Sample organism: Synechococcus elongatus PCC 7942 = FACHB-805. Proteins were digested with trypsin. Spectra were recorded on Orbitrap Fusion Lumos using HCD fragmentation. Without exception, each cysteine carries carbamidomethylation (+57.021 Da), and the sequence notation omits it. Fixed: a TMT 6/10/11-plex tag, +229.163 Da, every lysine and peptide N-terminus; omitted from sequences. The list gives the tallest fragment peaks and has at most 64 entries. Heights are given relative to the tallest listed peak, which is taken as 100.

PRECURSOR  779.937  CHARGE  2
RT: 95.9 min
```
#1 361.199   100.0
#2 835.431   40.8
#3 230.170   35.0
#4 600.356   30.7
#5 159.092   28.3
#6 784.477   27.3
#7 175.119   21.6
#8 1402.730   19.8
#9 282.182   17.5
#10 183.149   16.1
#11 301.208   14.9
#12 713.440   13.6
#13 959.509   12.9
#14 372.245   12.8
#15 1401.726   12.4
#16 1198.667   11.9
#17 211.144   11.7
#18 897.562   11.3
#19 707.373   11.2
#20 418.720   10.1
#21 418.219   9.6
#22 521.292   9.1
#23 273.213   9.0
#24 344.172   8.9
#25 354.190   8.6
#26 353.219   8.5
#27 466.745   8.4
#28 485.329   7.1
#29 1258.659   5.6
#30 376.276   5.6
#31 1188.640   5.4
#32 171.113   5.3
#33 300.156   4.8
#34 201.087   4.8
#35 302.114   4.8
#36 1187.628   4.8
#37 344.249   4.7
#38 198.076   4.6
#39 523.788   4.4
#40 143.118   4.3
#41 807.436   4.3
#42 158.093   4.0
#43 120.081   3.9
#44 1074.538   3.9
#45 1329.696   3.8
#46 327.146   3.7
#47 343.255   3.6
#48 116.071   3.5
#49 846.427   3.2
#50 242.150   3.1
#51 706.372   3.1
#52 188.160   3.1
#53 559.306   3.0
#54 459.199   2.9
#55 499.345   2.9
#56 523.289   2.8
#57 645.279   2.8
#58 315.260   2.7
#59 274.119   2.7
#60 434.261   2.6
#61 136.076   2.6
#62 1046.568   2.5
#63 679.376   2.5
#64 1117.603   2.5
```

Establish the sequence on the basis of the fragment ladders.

The 2+ precursor at m/z 779.937 corresponds to a neutral mass of 1557.859 Da.

Stepping through the y ions from the C-terminus, beginning from water plus a proton (19.018):
y1 175.119: +156.101 = R
y2 361.199: +186.080 = W
y ion 846.427: +485.228 = a gap (residues unknown)
y ion 959.509: +113.082 = L/I
y ion 1074.538: +115.029 = D
y ion 1187.628: +113.090 = L/I
y ion 1258.659: +71.031 = A
Last y ion to whole peptide (MH+): 300.21 = A with the terminal +229.16

b ions: N-terminus first, starting mass one proton (1.007):
b1 301.208: +300.201 = A with the terminal +229.16
b2 372.245: +71.037 = A
b3 485.329: +113.084 = L/I
b4 600.356: +115.027 = D
b5 713.440: +113.084 = L/I
b6 784.477: +71.037 = A
b7 897.562: +113.085 = L/I
b9 1198.667: +301.105 = a gap that may be D + W (this step gives no order)
Beyond the last b ion, up to the whole peptide (MH+, less water): 342.19 = a gap that may be R + W (this step gives no order)

These steps get as far as AALDLAL[301.105]WR, leaving the gaps open. Each L may be isoleucine.

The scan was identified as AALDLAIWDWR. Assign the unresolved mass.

WD weighs 301.106, for the gap of 301.105.
Whole peptide: calculated 1557.851 Da, measured 1557.859.

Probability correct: 99%
Fragment matches: 158.093 = y1-NH3, 159.092 = imm. W, 175.119 = y1, 230.170 = tag ion, 273.213 = a1, 274.119 = internal WD-CO, 300.156 = internal ALD, 301.208 = b1, 302.114 = internal WD, 344.172 = y2-NH3, 344.249 = a2, 361.199 = y2, 372.245 = b2, 459.199 = y3-NH3, 485.329 = b3, 600.356 = b4, 645.279 = y4-NH3, 713.440 = b5, 784.477 = b6, 846.427 = y6, 897.562 = b7, 959.509 = y7, 1074.538 = y8, 1187.628 = y9, 1188.640 = y9 13C, 1198.667 = b9, 1258.659 = y10